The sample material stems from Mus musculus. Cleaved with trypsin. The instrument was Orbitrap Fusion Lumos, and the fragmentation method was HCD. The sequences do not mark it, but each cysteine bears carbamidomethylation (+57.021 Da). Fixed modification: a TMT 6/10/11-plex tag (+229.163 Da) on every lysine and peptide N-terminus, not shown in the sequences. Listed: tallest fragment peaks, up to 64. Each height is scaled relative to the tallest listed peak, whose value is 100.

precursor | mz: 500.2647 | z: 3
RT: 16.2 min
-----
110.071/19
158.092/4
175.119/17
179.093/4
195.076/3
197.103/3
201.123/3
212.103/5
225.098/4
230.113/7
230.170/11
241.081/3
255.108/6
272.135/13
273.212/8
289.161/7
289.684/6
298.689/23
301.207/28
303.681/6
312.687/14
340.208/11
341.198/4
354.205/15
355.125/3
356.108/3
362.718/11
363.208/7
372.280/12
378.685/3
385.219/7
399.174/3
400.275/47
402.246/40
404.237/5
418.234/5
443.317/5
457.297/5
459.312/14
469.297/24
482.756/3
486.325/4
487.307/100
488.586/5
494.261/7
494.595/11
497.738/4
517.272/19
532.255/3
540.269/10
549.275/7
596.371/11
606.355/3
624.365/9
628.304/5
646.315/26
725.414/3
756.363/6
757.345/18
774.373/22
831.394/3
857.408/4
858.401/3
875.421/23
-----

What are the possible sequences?
AVSHTQEDLNR - 0.99

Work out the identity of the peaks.
487.307	b3
400.275	b2
402.246	y3
301.207	b1
646.315	y5
469.297	b3-H2O
875.421	y7
774.373	y6
110.071	imm(H)
517.272	y4
757.345	y6-NH3
175.119	y1
354.205	b5-H2O++
459.312	a3
312.687	b4++
272.135	y2-NH3
372.280	a2
596.371	a4
230.170	cleaved tag
494.595	precursor-H2O+++ M+1
540.269	b8-H2O++
624.365	b4
273.212	a1
230.113	TQ internal
549.275	b8++
289.161	y2
494.261	precursor-H2O+++
363.208	b5++
385.219	y3-NH3
756.363	y6-H2O
303.681	b4-H2O++
628.304	y5-H2O
418.234	b6-H2O++
212.103	TQ-H2O internal
857.408	y7-H2O
225.098	SH internal
497.738	y8-H2O++
158.092	y1-NH3
378.685	y6-H2O++
858.401	y7-NH3
197.103	SH-CO internal
482.756	b7-H2O++
606.355	b4-H2O
725.414	b5

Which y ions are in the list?
y1, y2, y3, y4, y5, y6 and y7.